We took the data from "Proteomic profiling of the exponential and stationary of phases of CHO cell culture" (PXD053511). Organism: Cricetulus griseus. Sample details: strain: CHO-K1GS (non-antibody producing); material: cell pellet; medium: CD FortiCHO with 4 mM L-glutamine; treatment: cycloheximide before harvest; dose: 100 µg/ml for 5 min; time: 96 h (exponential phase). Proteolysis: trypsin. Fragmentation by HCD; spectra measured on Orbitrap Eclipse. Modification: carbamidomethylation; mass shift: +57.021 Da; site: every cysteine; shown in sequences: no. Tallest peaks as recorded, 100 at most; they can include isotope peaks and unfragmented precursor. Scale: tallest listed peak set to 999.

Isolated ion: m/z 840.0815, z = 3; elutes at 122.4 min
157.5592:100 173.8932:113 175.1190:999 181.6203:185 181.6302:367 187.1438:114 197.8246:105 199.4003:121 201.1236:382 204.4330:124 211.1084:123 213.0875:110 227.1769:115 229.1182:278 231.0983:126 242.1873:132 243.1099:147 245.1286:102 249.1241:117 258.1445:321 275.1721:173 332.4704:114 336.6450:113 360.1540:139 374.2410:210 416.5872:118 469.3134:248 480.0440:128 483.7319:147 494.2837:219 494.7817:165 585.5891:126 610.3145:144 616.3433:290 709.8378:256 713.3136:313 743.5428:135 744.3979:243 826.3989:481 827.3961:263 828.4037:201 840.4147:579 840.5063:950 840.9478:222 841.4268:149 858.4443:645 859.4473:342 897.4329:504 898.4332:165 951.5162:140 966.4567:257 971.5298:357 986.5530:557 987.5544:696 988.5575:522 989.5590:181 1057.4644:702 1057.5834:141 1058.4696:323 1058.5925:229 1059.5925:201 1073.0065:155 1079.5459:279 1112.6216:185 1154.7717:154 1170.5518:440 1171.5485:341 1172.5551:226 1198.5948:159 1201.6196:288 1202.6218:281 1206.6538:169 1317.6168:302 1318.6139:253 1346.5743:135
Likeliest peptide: (ac)-MIASHMIACLFTELNQNQVQK
Reliability: 99%
Calculated monoisotopic mass: 2517.2178 Da
Precursor error: +1.9 ppm
Intensity explained: 41%
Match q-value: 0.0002
Organism: Cricetulus griseus
Measured neutral mass: 2517.223 Da
Stretches of unproven order: M1-M6, N17-Q18, Q20-K21
What each peak is:
- y2 +QK, 275.1721
- y3 +V, 374.2410
- y5 +NQ, 616.3433
- y6 +Q, 744.3979
- y7 +N, 858.4443
- y8 +L, 971.5298
- y10 +TE, 1201.6196
- b6, 713.3136
- b7 +I, 826.3989
- b8 +A, 897.4329
- b9 +C, 1057.4644
- b10 +L, 1170.5518
- b11 +F, 1317.6168
- b12(2+) +T, 709.8378
- b18(2+), 1073.0065
- y2-NH3, 258.1445
- b7 M+1, 827.3961
- b7 M+2, 828.4037
- y7 M+1, 859.4473
- b8 M+1, 898.4332
- b9 M+1, 1058.4696
- b10 M+1, 1171.5485
- b10 M+2, 1172.5551
- y10 M+1, 1202.6218
- b11 M+1, 1318.6139